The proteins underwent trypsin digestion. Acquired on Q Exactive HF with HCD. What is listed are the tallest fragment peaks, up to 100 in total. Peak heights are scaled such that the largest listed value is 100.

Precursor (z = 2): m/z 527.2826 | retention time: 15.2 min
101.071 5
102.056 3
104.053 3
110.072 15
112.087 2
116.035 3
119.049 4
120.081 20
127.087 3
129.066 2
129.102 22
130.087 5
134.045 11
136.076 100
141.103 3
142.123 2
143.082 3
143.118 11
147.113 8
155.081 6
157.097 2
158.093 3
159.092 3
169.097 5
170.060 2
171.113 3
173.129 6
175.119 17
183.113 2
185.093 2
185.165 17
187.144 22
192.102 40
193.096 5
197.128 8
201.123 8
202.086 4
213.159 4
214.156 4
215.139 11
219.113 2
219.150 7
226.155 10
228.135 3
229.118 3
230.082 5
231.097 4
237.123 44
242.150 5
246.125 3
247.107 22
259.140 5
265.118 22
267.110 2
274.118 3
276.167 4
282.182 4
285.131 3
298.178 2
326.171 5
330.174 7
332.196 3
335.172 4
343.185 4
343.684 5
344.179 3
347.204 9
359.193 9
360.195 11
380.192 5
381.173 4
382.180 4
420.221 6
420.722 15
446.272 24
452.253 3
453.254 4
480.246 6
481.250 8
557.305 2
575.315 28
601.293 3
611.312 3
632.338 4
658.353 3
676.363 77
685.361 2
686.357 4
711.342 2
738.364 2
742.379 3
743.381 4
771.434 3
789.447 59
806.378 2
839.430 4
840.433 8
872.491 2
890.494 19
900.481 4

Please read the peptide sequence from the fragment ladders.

A neutral mass of 1052.551 Da follows from the precursor at m/z 527.2826 with charge 2+.

y series (read from the C-terminus; start 19.018, water plus a proton):
y1 175.119: +156.101 = R
y2 276.167: +101.048 = T
y3 347.204: +71.037 = A
y4 446.272: +99.068 = V
y5 575.315: +129.043 = E
y6 676.363: +101.048 = T
y7 789.447: +113.084 = L/I
y8 890.494: +101.047 = T
From the last y ion to the whole peptide (MH+): 163.06 = Y

The matched peptide reads YTITEVATR and has a calculated mass of 1052.550 Da. Telling L from I takes more than these masses.

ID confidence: secure, 99%
Explained peaks:
- Y immonium, 136.076
- y6, 676.363
- y7, 789.447
- a2, 237.123
- y5, 575.315
- y4, 446.272
- b2-H2O, 247.107
- b2, 265.118
- internal TI-CO, 187.144
- y8, 890.494
- y1, 175.119
- internal VA-CO, 143.118
- internal TI, 215.139
- b3-H2O, 360.195
- y3, 347.204
- internal TI-H2O, 197.128
- internal EV-CO, 201.123
- y3-NH3, 330.174
- internal ITE-H2O, 326.171
- y2-NH3, 259.140
- internal TE, 231.097
- y2, 276.167
- internal EV, 229.118
- E immonium, 102.056
- internal VA, 171.113
- y6-H2O, 658.353
- y1-NH3, 158.093
- y7-H2O, 771.434
- internal ITE, 344.179
- y8-H2O, 872.491
- R-NH3 immonium, 112.087
- y5-H2O, 557.305